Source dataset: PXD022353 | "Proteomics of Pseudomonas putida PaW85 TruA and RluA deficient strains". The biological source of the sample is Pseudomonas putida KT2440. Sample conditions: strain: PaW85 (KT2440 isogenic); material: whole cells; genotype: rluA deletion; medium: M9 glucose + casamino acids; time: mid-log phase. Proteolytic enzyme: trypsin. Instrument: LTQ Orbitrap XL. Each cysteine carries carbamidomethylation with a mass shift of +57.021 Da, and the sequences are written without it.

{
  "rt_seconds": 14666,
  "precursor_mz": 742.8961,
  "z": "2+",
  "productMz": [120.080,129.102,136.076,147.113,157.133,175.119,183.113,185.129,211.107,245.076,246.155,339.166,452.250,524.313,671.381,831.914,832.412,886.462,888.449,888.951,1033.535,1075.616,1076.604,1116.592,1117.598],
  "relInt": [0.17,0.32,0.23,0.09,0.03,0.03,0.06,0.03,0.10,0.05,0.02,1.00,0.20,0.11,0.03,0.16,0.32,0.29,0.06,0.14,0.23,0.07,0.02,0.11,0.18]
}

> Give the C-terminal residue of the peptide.
Lysine (K).

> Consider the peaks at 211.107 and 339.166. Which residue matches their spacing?
That is a gap of 128.059, so it matches glutamine (Q) (residue mass 128.059).

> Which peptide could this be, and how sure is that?
1) (-17.03)-QVQLFSQFTYIK (99%)

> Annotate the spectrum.
147.11 = y1, 524.31 = y4, 671.38 = y5, 886.46 = y7, 1033.54 = y8, 211.11 = b2, 339.17 = b3, 452.25 = b4, 129.10 = y1-H2O, 183.11 = a2, 120.08 = Imm-F, 136.08 = Imm-Y